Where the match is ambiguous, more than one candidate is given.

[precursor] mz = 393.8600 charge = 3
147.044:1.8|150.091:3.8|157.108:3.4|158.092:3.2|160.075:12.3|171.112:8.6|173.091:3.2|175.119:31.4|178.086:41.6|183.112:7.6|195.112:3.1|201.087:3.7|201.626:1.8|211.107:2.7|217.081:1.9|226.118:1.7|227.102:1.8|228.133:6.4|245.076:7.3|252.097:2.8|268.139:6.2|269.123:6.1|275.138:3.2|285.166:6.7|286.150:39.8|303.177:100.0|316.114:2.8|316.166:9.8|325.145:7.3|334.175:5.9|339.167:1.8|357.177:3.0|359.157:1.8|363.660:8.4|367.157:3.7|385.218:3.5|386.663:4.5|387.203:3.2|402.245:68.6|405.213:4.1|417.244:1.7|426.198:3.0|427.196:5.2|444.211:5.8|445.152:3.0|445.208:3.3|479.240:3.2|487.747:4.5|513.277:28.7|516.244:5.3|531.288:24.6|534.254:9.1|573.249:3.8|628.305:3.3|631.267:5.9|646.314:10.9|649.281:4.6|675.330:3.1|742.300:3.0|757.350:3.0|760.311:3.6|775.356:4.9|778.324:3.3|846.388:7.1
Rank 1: (ac)-YKAEDEVQR
Estimated probability: 0.98
Competing matches: none close
PTMs: acetylation on the N-terminus; Intensity explained: 83%; Bond coverage: 8 of 8; Precursor neutral mass: 1178.558 Da
Identified fragments: {"y1": 175.12, "y2": 303.18, "y3": 402.25, "y3(2+)": 201.63, "y4": 531.29, "y5": 646.31, "y6": 775.36, "y7": 846.39, "y8(2+)": 487.75, "b2": 334.18, "b3": 405.21, "b4": 534.25, "b5": 649.28, "b5(2+)": 325.15, "b6": 778.32, "y1-H2O": 157.11, "y1-NH3": 158.09, "y2-H2O": 285.17, "y2-NH3": 286.15, "y3-NH3": 385.22, "y4-H2O": 513.28, "y5-H2O": 628.31, "y6-H2O": 757.35, "b2-H2O": 316.17, "b3-H2O": 387.20, "b4-H2O": 516.24, "b5-H2O": 631.27, "b6-H2O": 760.31, "a1": 178.09, "int. AE-CO": 173.09, "int. AE": 201.09, "int. ED-CO": 217.08, "int. VQ": 228.13, "int. ED": 245.08, "int. AED": 316.11, "int. EVQ-H2O": 339.17, "int. EVQ": 357.18, "int. KAED": 444.21, "int. AEDE": 445.15, "int. KAED M+1": 445.21}

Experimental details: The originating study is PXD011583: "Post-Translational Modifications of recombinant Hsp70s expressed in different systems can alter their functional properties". The study examines post-translational modifications (phosphorylation, ubiquitination, acetylation) of recombinant Hsp70 proteins produced in different expression systems, and whether these modifications alter their functional properties. Purified proteins were separated by SDS-PAGE and gel sections were analysed by LC-MS/MS with an inclusion list of predicted modified peptides. Sample details: extract: in-gel trypsin digest. Which instrument? Q Exactive.